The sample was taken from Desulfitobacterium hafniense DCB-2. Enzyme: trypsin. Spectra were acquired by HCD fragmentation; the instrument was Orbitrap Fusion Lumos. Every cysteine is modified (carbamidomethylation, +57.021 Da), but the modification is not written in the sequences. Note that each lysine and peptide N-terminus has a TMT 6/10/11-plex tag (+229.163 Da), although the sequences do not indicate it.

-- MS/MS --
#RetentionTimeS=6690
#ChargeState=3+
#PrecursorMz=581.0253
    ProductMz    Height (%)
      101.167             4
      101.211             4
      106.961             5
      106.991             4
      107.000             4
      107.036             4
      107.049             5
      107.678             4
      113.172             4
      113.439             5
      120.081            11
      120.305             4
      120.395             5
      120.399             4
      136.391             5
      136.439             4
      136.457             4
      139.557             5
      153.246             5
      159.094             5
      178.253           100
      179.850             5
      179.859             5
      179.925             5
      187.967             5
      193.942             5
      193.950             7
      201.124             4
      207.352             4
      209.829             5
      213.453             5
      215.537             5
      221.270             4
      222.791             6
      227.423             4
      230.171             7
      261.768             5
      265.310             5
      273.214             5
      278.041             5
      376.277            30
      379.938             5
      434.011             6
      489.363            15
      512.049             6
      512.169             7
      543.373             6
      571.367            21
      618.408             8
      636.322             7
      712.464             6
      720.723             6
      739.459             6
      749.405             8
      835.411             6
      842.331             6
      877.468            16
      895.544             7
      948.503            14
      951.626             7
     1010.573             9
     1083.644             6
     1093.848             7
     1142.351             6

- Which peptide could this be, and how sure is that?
  #1 LDLPAGVDIEIK | very high

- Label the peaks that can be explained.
    376.28 y1
  489.36 y2
  618.41 y3
  571.37 b3
  739.46 b5
  895.54 b7
  1010.57 b8
  543.37 a3
  230.17 intact tag

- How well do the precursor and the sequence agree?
  The computed m/z is 581.0219; the error is therefore +5.8 ppm.

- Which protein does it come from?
  Small ribosomal subunit protein uS10 (rpsJ, B8G1W5), residues 90 to 101.

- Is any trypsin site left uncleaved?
  No.